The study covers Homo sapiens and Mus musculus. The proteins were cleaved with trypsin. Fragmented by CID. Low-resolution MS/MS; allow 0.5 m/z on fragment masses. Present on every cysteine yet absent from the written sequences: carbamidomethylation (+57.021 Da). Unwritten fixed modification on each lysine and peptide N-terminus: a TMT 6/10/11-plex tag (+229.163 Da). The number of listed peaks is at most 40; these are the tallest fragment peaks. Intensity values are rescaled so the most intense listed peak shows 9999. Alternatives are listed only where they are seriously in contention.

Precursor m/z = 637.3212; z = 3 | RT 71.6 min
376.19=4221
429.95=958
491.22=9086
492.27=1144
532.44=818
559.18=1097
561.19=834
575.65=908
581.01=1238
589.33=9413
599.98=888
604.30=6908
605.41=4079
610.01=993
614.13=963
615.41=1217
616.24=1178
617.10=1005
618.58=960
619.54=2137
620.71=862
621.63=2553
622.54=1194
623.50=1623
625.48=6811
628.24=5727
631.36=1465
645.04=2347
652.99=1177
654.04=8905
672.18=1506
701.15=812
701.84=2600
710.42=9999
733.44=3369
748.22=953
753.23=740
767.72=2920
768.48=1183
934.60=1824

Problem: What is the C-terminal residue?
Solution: Residue: lysine (K).

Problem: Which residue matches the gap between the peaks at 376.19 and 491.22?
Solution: Observed difference: 115.03. Matching residue: aspartate (D). Residue mass: 115.03.

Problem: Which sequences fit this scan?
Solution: EAELDM[Oxidation]NEELDK (high)

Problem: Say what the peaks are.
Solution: 376.19: y1 | 491.22: y2 | 604.30: y3 | 733.44: y4 | 559.18: b3 | 589.33: b8²⁺ | 654.04: b9²⁺ | 710.42: b10²⁺ | 631.36: precursor-H2O³⁺ | 492.27: y2 13C

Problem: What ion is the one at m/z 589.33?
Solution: m/z 589.33: b8²⁺, the first 8 residues (EAELDMNE), charge 2+.